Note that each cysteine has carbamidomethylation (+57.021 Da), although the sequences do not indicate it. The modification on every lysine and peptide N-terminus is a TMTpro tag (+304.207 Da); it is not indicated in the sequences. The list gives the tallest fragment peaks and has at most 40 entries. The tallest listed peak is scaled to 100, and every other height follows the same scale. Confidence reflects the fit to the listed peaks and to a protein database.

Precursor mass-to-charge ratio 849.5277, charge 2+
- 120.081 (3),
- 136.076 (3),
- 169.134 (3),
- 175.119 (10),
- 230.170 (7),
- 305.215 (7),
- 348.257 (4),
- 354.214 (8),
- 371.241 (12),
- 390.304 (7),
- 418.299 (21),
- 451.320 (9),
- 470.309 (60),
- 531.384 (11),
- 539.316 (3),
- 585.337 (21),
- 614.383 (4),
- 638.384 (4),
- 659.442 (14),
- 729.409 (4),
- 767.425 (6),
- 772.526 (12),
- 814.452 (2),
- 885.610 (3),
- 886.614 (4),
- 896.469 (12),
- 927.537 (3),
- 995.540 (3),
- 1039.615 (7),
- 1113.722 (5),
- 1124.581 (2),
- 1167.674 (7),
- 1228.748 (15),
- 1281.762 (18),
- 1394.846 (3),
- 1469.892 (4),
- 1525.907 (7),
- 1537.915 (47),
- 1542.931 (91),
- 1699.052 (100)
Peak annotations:
| m/z | ion |
|---|---|
| 175.119 | y1 +R |
| 371.241 | y3 +PV |
| 470.309 | y4 +V |
| 585.337 | y5 +D |
| 1039.615 | y9 |
| 1167.674 | y10 +Q |
| 418.299 | b1 +L |
| 531.384 | b2 +L |
| 659.442 | b3 +Q |
| 772.526 | b4 +L |
| 885.610 | b5 +L |
| 1113.722 | b7 +LD |
| 1228.748 | b8 +D |
| 354.214 | y3-NH3 |
| 390.304 | a1 |
| 305.215 | cleaved tag |
Candidate: LLQLLLDDVPVR
Estimated probability: 99%
PTMs: only the fixed ones | Calculated monoisotopic mass: 1697.0412 Da | Precursor mass error: -0.2 ppm | Share of listed intensity explained: 39% | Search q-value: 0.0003 | From protein: Nuclear pore complex protein Nup205 (NUP205, A0A9F2R7A7) | Location: 845-856 | Precursor neutral mass: 1697.041 Da

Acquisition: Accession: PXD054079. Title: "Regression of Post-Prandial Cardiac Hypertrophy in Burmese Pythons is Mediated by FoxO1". The analysed material came from Python bivittatus. The study asks how post-prandial cardiac hypertrophy in Burmese pythons regresses during fasting after a meal. Python ventricular tissue from several feeding timepoints (2 pythons per timepoint, 2 preparations per ventricle) was profiled by TMT-based proteomics alongside transcriptomics, and FoxO1 function was tested in cultured cardiomyocytes treated with post-fed python plasma. The sample: material: heart ventricle tissue; mixed: pooled feeding timepoints (TMT multiplex). Proteins were proteolysed with trypsin. Note that the instrument was Q Exactive HF-X. Fragment peaks have been charge-reduced to 1+ wherever their charge could be determined.